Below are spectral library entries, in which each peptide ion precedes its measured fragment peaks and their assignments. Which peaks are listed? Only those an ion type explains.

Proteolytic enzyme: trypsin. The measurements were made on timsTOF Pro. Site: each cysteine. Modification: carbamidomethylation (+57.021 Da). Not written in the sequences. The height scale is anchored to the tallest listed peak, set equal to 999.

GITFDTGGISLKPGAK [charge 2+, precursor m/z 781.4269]
254.153 48 b3-H2O
275.172 51 y3
364.148 186 int TFD
372.227 220 y4
500.311 129 y5
613.399 195 y6
635.312 49 b6
636.840 58 y13-H2O^2+
692.312 149 b7
699.870 46 b15-NH3^2+
700.431 210 y7
862.418 107 b9
870.545 159 y9
927.554 278 y10
931.450 53 b10-H2O
949.441 42 b10
1010.608 43 y11-H2O
1028.598 474 y11
1044.538 84 b11-H2O
1126.615 62 y12-NH3
1143.635 279 y12
1290.723 441 y13
1373.726 191 y14-H2O
1391.718 408 y14
1504.828 165 y15
1561.846 999 precursor
Reliability: firm, 99%